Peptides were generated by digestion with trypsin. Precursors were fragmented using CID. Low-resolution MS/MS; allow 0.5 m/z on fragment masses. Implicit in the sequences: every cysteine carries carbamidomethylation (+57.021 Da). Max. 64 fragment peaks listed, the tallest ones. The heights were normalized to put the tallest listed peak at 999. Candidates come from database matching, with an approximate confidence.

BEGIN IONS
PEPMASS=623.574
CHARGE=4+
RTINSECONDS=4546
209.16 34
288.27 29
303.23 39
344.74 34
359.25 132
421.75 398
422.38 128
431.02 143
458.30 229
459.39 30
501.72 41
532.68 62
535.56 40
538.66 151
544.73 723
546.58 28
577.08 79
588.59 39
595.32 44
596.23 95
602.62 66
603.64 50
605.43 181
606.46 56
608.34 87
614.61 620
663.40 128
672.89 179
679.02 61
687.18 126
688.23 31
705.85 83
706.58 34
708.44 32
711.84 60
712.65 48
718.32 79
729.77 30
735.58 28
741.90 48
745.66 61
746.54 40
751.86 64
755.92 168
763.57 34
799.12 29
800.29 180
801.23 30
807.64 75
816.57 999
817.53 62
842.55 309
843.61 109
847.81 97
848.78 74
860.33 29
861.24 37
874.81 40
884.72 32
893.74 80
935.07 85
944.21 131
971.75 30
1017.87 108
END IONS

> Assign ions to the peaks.
209.16,b2
288.27,y2
359.25,y3
431.02,y8^2+
458.30,y4
459.39,y4 M+1
544.73,b14^3+
596.23,b16^3+
602.62,y11^2+
605.43,y5
606.46,y5 M+1
706.58,y6
708.44,b6
751.86,b13^2+
763.57,y7
816.57,b14^2+
842.55,y8-18
843.61,y8-18 M+1
893.74,b16^2+
935.07,b17-18^2+
944.21,b17^2+
1017.87,b18^2+

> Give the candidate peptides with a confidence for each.
AHIEAWEKEHGTIEPGTFVALR
Assignment confidence: 99%
Close rivals: none found

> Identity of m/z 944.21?
Ion: b17^2+. m/z: 944.21. Corresponds to the first 17 residues (AHIEAWEKEHGTIEPGT), charge 2+.

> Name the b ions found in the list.
b2, b6, b13, b14, b16, b17 and b18.